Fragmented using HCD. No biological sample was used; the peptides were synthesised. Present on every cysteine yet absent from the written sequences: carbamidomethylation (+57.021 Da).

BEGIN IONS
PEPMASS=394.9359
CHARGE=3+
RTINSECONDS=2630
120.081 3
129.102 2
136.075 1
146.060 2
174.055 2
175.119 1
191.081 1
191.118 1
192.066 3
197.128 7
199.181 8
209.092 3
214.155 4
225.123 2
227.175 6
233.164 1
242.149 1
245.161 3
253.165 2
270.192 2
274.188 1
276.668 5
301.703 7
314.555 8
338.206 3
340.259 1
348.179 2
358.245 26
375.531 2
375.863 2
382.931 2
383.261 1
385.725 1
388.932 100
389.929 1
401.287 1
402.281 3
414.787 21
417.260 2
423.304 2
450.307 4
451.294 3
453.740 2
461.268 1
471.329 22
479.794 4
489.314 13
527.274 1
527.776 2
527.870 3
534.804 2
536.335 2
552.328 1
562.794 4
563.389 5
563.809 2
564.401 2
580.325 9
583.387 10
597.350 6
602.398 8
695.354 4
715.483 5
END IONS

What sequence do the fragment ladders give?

The neutral mass of the precursor (m/z 394.9359, 3+) is 1181.786 Da.

Beginning at water plus a proton (19.018), read the y ions from the C-terminus:
y1 175.119: +156.101 = R
y2 274.188: +99.069 = V
y3 402.281: +128.093 = K
y4 489.314: +87.033 = S
y5 602.398: +113.084 = L/I
y6 715.483: +113.085 = L/I
Remainder from the last y ion to MH+: 467.31 = a gap, left open

The steps fix <467.31>LLSKVR, where a mass stands for residues that they leave open. L = Leu or Ile.

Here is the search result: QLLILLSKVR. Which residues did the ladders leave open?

QLLI weighs 467.311, for the gap of 467.31.
Whole peptide: calculated 1181.786 Da, measured 1181.786.

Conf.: near certain
Labelled peaks: 175.119 (y1); 199.181 (int. LL-28); 214.155 (a2); 225.123 (b2-17); 227.175 (int. LL); 242.149 (b2); 245.161 (y4^2); 274.188 (y2); 301.703 (y5^2); 314.555 (y8^3); 338.206 (b3-17); 340.259 (int. LLI); 358.245 (y6^2); 388.932 (p-18^3); 402.281 (y3); 414.787 (y7^2); 450.307 (b4-18); 451.294 (b4-17); 471.329 (y8^2); 489.314 (y4); 527.870 (y9^2); 563.389 (b5-18); 602.398 (y5); 715.483 (y6)